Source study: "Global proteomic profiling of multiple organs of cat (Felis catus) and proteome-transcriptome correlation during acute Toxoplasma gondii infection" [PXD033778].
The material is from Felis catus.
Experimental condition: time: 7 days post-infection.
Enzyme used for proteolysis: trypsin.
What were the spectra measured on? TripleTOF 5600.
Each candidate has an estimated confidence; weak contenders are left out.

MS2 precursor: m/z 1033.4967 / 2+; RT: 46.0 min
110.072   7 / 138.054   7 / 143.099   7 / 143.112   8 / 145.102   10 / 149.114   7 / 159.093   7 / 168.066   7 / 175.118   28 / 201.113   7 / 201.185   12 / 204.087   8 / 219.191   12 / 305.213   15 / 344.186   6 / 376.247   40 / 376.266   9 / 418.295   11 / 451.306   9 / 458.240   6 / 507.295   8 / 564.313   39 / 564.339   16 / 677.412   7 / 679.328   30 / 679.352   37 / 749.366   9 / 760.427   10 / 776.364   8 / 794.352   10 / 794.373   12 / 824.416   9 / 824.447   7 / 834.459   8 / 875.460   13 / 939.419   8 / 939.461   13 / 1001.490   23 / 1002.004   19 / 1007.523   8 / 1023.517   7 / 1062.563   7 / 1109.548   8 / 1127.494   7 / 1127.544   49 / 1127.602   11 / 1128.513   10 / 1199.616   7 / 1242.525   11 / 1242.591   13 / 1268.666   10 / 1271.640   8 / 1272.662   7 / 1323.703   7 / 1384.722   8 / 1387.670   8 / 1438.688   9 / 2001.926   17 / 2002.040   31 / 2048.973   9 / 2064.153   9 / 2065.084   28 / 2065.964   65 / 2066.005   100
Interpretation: [iTRAQ8plex]-LC[Carbamidomethyl]TPYMDTTGYGNLR
Estimated confidence: 90%
PTMs: an iTRAQ 8-plex tag on the N-terminus and carbamidomethylation on C2; Molecular formula: C82[13C]7H140N23[15N]O28S2; Bond coverage: 4 of 14; Observed mass: 2064.979 Da
Fragment ions: 175.118: y1, 305.213: whole tag, 418.295: b1, 679.352: y6, 1127.494: y10, 1387.670: b9